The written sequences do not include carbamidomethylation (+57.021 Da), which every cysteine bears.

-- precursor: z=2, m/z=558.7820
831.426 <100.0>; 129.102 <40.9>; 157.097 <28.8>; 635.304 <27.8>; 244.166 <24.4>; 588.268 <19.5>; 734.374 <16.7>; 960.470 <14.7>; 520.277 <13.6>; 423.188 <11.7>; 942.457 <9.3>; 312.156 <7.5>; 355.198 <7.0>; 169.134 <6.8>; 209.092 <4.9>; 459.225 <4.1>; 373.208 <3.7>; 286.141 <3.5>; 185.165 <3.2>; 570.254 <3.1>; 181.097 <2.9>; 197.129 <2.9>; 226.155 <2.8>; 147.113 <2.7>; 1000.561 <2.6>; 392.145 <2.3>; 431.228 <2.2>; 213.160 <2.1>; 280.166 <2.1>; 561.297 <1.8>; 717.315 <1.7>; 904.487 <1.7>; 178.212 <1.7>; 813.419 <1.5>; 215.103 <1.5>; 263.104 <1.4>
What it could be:
1. GVEPVDFEPK | 99%
Modifications: none | Theoretical neutral mass: 1115.5499 Da | Matched intensity: 89% | Backbone bonds with an ion: 8 of 9 | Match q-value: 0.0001 | Stretches of unproven order: G1-V2
Assignments: 129.102 -> a2 | 147.113 -> y1 | 157.097 -> b2 | 169.134 -> int PV-CO | 197.129 -> int PV | 215.103 -> int VD | 226.155 -> y2-H2O | 244.166 -> y2 | 263.104 -> int DF | 286.141 -> b3 | 312.156 -> int PVD | 355.198 -> y3-H2O | 373.208 -> y3 | 392.145 -> int DFE | 459.225 -> int PVDF | 520.277 -> y4 | 588.268 -> int PVDFE | 635.304 -> y5 | 734.374 -> y6 | 813.419 -> y7-H2O | 831.426 -> y7 | 942.457 -> y8-H2O | 960.470 -> y8

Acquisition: The study covers Spodoptera frugiperda and Trichoplusia ni. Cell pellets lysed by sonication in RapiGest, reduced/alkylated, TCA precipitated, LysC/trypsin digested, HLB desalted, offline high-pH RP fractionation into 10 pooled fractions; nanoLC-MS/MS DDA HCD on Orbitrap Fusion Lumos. Conditions of this sample: strain: High Five; material: cells; extract: tryptic peptides, high pH reversed-phase prefractionated; method: MaxQuant Andromeda peak list, HCD FTMS. Cleavage enzyme: trypsin. Fragment m/z values are singly charged equivalents where a charge could be assigned, and as recorded otherwise.